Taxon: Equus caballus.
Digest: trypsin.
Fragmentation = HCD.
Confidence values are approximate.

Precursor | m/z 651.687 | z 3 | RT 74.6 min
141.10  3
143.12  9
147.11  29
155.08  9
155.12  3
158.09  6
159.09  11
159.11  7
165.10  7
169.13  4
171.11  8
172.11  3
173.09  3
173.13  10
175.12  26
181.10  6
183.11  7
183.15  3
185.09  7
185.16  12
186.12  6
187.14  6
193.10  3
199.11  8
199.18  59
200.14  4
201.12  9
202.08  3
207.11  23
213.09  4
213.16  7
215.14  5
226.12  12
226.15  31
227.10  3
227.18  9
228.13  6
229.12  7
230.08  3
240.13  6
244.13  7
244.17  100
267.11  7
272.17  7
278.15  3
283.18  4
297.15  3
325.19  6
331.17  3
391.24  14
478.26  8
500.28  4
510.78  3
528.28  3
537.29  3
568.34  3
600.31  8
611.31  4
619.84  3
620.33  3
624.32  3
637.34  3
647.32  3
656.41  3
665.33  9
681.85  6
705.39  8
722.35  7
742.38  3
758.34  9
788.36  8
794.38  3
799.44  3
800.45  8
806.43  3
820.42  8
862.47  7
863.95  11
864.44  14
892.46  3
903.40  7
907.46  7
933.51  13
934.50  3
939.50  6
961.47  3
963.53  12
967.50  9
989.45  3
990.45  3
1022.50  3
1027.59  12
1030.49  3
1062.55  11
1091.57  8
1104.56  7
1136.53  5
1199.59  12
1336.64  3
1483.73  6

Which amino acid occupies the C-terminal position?
K, that is, lysine.

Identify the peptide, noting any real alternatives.
IIDKNGIHELDNISFPK
Certainty: near certain, 99%

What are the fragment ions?
147.11 y1, 199.18 a2, 226.15 y2-18, 227.18 b2, 244.17 y2, 391.24 y3, 478.26 y4, 510.78 b9^2, 600.31 y10^2, 681.85 b12^2, 705.39 y6, 742.38 y13^2, 806.43 y14^2, 820.42 y7, 863.95 y15^2, 933.51 y8, 1062.55 y9, 1199.59 y10, 1483.73 y13

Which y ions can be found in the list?
y1, y2, y3, y4, y6, y7, y8, y9, y10, y13, y14 and y15.

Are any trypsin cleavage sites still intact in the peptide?
The number of missed sites is 1: after K4.

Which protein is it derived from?
Proteasome subunit beta (PSMB2, F6WL01), residues 182 to 198.

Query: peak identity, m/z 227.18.
m/z: 227.18 | Ion: b2 | Description: the first 2 residues (II), charge 1+